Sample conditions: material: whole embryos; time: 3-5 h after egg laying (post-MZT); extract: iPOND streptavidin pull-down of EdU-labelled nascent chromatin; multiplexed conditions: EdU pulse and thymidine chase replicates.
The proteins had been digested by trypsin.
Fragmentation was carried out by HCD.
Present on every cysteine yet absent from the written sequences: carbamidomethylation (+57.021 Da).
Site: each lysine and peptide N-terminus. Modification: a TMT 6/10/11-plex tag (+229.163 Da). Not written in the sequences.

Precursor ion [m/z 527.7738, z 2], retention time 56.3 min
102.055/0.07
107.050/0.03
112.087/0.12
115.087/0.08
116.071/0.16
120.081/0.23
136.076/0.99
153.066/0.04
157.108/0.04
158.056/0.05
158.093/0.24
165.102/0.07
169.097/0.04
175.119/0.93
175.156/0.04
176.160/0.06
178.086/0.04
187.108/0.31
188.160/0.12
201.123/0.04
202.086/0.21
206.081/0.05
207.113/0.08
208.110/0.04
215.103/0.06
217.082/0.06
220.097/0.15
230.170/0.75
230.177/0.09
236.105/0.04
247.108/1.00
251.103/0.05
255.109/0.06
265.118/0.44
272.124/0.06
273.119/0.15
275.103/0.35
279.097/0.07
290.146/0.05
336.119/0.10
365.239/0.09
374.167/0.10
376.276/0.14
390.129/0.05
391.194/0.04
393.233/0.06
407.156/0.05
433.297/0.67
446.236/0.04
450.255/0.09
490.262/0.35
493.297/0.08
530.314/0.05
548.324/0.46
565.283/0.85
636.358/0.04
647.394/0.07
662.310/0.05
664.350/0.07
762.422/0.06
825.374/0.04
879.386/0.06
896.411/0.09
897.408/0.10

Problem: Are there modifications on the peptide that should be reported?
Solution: Negative.

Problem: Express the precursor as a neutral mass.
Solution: Neutral mass: 1053.533 Da; formula: (m/z − 1.00728) × 2.

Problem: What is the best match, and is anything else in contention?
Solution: YGDVTDR
Est. probability: 0.99

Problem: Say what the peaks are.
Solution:
112.087: R-NH3 immonium
136.076: Y immonium
157.108: y1-H2O
158.093: y1-NH3
175.119: y1
230.170: intact tag
272.124: internal GDV
273.119: y2-NH3
290.146: y2
365.239: a1
374.167: y3-NH3
391.194: y3
393.233: b1
450.255: b2
490.262: y4
565.283: b3
636.358: a4
662.310: y6
664.350: b4

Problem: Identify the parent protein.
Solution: RE24907p (Saf-B, Q8IGV1), residues 683 to 689.

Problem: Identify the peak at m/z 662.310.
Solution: The ion at m/z 662.310 is y6, corresponding to the last 6 residues (GDVTDR), charge 1+.